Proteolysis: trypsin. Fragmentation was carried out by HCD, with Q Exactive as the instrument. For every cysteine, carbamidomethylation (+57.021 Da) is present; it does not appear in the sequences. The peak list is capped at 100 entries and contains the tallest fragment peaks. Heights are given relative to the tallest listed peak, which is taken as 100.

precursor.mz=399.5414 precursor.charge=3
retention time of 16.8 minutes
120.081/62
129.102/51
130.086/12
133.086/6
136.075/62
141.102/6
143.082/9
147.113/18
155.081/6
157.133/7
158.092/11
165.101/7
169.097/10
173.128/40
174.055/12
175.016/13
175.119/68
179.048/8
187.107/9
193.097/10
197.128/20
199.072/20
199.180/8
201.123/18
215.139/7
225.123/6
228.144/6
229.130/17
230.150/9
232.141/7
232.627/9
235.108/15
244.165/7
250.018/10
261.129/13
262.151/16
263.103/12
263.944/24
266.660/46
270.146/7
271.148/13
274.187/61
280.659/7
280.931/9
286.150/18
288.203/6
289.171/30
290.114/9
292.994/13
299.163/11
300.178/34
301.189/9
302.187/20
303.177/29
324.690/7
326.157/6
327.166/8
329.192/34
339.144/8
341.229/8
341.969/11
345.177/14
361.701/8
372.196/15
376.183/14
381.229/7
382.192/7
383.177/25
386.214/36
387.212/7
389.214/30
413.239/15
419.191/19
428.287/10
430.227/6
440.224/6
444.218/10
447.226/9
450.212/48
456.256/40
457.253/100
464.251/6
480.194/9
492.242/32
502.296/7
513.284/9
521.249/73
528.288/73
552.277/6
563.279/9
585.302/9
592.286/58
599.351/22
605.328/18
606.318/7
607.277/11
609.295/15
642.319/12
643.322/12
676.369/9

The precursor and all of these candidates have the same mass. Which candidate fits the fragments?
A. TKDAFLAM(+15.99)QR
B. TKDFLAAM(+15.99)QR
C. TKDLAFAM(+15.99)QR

Chosen: B (TKDFLAAM(+15.99)QR).

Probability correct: 99%
Annotated peaks:
120.081 → imm(F)
158.092 → y_1-NH3
175.119 → y_1
229.130 → y_4-CH4SO^2
230.150 → b_2
261.129 → y_4^2
286.150 → y_2-NH3
290.114 → internal AAM(+15.99)
303.177 → y_2
327.166 → b_3-H2O
345.177 → b_3
376.183 → internal DFL
386.214 → y_3-CH4SO
447.226 → internal DFLA
450.212 → y_3
457.253 → y_4-CH4SO
464.251 → a_4
492.242 → b_4
521.249 → y_4
528.288 → y_5-CH4SO
592.286 → y_5
605.328 → b_5
676.369 → b_6